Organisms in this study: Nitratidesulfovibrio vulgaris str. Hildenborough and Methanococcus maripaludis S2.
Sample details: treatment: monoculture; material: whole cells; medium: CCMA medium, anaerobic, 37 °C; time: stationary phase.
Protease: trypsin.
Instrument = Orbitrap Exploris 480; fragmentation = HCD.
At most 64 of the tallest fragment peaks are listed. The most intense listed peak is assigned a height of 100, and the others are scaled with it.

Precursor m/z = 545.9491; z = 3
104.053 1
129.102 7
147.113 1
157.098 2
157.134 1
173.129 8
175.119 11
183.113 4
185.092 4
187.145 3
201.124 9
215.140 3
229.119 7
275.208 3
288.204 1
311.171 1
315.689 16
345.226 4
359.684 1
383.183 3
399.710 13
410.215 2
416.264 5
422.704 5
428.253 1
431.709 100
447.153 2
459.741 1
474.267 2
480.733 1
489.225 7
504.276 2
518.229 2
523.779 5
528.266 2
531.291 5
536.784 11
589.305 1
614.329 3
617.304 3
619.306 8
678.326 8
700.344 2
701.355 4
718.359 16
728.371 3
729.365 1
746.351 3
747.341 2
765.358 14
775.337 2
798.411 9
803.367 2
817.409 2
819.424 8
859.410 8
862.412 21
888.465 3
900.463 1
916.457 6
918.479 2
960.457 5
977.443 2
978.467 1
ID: SIKEMEVTVDNDKK
Certainty: very strong
Modified residues: none; Chemical formula: C68H118N18O26S; Bonds covered: 9 of 13; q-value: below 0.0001; Neutral mass: 1634.825 Da
Annotation:
147.113  y1
275.208  y2
504.276  y4
619.306  y5
819.424  y7
410.215  y7++
918.479  y8
718.359  y12++
201.124  b2
589.305  b5
817.409  b7
459.741  b8++
129.102  y1-H2O
701.355  y6-NH3
183.113  b2-H2O
700.344  b6-H2O
173.129  a2
104.053  Imm-M
Likely also present: LDPSM[Oxidation]DGAIR (2+), giving y1 175.119, b2 229.119, y2 288.204, y4 416.264, y5 531.291, y6 678.326, y7 765.358, y8 862.412, y9 977.443